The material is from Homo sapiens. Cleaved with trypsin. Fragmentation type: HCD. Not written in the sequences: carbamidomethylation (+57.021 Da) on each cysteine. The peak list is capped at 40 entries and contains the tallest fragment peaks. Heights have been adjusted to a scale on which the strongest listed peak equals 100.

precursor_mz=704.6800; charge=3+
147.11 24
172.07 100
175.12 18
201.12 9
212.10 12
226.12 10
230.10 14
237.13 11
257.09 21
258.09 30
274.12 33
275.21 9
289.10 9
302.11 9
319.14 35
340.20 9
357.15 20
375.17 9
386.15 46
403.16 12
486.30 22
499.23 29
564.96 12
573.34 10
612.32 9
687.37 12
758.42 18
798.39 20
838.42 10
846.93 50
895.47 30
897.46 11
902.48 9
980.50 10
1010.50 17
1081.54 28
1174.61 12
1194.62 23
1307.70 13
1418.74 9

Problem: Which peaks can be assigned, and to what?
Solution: 147.11 [y1], 275.21 [y2], 486.30 [y4], 573.34 [y5], 758.42 [y7], 895.47 [y8], 1010.50 [y9], 1081.54 [y10], 1194.62 [y11], 1307.70 [y12], 798.39 [y14(2+)], 846.93 [y15(2+)], 564.96 [y15(3+)], 897.46 [y16(2+)], 172.07 [b1], 319.14 [b2], 1418.74 [y13-NH3], 838.42 [y15-NH3(2+)], 302.11 [b2-NH3], 403.16 [b3-NH3], 499.23 [b4-H2O], 212.10 [internal PN], 230.10 [internal PC-CO], 258.09 [internal PC], 289.10 [internal CQ], 340.20 [internal PNK], 386.15 [internal PCQ], 612.32 [internal PCQLL]

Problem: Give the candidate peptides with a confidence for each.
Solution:
1. [+43.0058]-QFTPCQLLADHANSPNKK | 99%